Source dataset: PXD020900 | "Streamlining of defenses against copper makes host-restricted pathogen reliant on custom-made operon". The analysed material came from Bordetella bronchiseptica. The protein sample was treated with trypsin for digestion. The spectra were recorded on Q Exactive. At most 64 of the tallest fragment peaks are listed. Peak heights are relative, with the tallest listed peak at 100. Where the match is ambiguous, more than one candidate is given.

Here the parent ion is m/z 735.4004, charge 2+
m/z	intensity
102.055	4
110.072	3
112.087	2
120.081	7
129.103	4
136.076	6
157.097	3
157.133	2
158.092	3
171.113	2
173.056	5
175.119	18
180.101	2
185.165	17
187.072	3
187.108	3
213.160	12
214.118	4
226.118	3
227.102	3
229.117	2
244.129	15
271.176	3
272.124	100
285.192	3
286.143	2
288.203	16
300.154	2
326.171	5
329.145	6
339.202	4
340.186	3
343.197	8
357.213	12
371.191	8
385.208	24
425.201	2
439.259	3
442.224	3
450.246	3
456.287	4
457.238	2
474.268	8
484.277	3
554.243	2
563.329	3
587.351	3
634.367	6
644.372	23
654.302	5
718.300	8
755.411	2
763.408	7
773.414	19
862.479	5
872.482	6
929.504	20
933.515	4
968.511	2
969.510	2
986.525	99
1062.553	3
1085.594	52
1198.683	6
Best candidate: GDVIVGGVEGLGELR
Confidence: 0.99
Not ruled out: none found
Mods: none
Molecular formula: C63H108N18O22
Mass error: -1.6 ppm
Explained intensity: 80%
Organism: Bordetella bronchiseptica
Neutral mass: 1468.786 Da
Residues the ladder does not order: G1-D2, G12-E13
Assignments:
| m/z | ion |
|---|---|
| 102.055 | immonium E |
| 112.087 | immonium R-NH3 |
| 129.103 | int(VG-CO) |
| 157.097 | int(VG) |
| 158.092 | y_1-NH3 |
| 171.113 | int(GL) |
| 173.056 | b_2 |
| 175.119 | y_1 |
| 185.165 | int(VI-CO) |
| 187.072 | int(EG) |
| 213.160 | int(VI) |
| 214.118 | int(VGG) |
| 229.117 | int(VE) |
| 244.129 | a_3 |
| 271.176 | y_2-NH3 |
| 272.124 | b_3 |
| 288.203 | y_2 |
| 300.154 | int(EGL) |
| 357.213 | a_4 |
| 385.208 | b_4 |
| 457.238 | y_4-NH3 |
| 474.268 | y_4 |
| 484.277 | b_5 |
| 587.351 | y_5 |
| 644.372 | y_6 |
| 755.411 | y_7-H2O |
| 773.414 | y_7 |
| 872.482 | y_8 |
| 929.504 | y_9 |
| 968.511 | y_10-H2O |
| 969.510 | y_10-H2O isotope |
| 986.525 | y_10 |
| 1085.594 | y_11 |
| 1198.683 | y_12 |